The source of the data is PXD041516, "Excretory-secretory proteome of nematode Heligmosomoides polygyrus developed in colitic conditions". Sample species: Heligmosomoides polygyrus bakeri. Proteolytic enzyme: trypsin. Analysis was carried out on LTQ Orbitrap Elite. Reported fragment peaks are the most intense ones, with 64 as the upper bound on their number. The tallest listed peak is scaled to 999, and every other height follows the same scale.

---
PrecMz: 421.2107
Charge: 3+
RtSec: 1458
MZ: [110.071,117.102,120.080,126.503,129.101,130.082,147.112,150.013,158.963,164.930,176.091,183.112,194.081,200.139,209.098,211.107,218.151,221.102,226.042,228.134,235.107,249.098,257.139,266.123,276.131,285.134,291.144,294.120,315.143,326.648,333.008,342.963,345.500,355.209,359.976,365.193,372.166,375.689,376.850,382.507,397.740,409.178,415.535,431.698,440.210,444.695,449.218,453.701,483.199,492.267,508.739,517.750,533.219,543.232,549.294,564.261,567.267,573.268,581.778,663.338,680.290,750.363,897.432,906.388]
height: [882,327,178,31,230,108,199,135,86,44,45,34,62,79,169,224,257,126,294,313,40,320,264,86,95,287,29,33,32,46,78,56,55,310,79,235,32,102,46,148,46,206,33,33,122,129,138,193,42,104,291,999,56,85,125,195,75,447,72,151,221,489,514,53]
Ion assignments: imm H 110.071 | imm F 120.080 | y1-H2O 129.101 | y1 147.112 | a2 200.139 | b2-NH3 211.107 | y2 218.151 | b2 228.134 | internal-FS 235.107 | internal-HF-CO 257.139 | internal-QH 266.123 | internal-HF 285.134 | b5-H2O^2 291.144 | y9^3 345.500 | y3 355.209 | b3 365.193 | internal-HFS 372.166 | y7^2 375.689 | prec-NH3^3 415.535 | y8-H2O^2 440.210 | y8^2 449.218 | y4 492.267 | y9-H2O^2 508.739 | y9^2 517.750 | y5 549.294 | y10-NH3^2 573.268 | y10^2 581.778 | y6 663.338 | y7 750.363 | y8 897.432
ID: VQHFSNGHHAK, high, 99%
Error: -0.7 ppm
Bonds covered: 10 of 10
Protein match: C-type lectin domain-containing protein (HPBE_LOCUS14505, A0A3P7ZD72)
Protein positions: 114-124
Taxon: Heligmosomoides polygyrus
Precursor neutral mass: 1260.610 Da
Order not shown by the fragments: none